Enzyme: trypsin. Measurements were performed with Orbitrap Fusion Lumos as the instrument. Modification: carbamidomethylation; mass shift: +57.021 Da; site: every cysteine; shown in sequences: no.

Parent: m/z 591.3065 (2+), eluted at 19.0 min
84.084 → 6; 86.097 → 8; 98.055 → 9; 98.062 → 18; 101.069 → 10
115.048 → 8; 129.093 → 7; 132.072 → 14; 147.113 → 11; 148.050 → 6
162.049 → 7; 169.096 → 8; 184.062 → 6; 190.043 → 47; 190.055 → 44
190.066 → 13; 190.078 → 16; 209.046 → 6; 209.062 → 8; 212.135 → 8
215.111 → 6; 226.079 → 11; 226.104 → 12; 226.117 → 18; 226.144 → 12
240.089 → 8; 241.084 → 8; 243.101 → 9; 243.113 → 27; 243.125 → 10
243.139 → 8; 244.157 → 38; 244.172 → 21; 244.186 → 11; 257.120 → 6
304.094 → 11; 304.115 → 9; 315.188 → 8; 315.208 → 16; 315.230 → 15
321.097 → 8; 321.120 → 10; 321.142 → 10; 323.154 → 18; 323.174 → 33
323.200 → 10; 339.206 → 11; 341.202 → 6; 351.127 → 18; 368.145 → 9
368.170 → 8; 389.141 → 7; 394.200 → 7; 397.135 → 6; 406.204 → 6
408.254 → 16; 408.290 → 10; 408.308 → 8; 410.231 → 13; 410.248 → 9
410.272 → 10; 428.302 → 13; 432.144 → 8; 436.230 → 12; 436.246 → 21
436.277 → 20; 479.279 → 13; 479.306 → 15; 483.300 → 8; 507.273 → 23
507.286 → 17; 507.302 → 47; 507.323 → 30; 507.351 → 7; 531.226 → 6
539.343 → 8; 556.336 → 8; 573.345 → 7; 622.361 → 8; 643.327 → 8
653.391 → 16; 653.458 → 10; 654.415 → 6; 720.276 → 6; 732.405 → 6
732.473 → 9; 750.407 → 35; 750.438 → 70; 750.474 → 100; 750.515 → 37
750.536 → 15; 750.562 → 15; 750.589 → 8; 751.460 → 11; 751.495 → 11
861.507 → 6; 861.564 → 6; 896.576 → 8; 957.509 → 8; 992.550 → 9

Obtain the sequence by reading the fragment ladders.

The precursor is at m/z 591.3065, its charge is 2+, and its neutral mass is 1180.598 Da.

Here is the y series, read from the C-terminus and starting from water plus a proton (19.018):
y1 147.113: +128.095 = K
y2 244.172: +97.059 = P
y3 315.208: +71.036 = A
y4 428.302: +113.094 = L/I
y? 992.550: +564.248 = a gap of unknown composition
Interval from the last y ion to the full peptide (MH+): 189.06 = M(+15.99) with the terminal +42.01

Take a proton (1.007) as the start and read the b series from the N-terminus:
b1 190.055: +189.048 = M(+15.99) with the terminal +42.01
b2 304.094: +114.039 = N
b3 432.144: +128.050 = Q

The complement of y 428.302 lies 322.17 from b 432.144: a gap of unknown composition

Reading, N- to C-terminus: [Acetyl]-M[Oxidation]NQ[322.17 Da]LAPK (unresolved stretches are given as masses). L stands for leucine or isoleucine, which have the same mass.

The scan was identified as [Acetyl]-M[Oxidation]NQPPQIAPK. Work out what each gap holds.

The gap of 322.17 is PPQ, calculated 322.164.
Peptide mass: 1180.591 Da (calculated).

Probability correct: 99%
Explained peaks:
  147.113 y1+
  244.172 y2+
  315.208 y3+
  428.302 y4+
  556.336 y5+
  653.391 y6+
  750.438 y7+
  992.550 y9+
  190.055 b1+
  304.094 b2+
  432.144 b3+
  410.272 y4-H2O+
  861.507 y8-NH3+
  84.084 immonium K-NH3
  86.097 immonium L/I
  101.069 immonium Q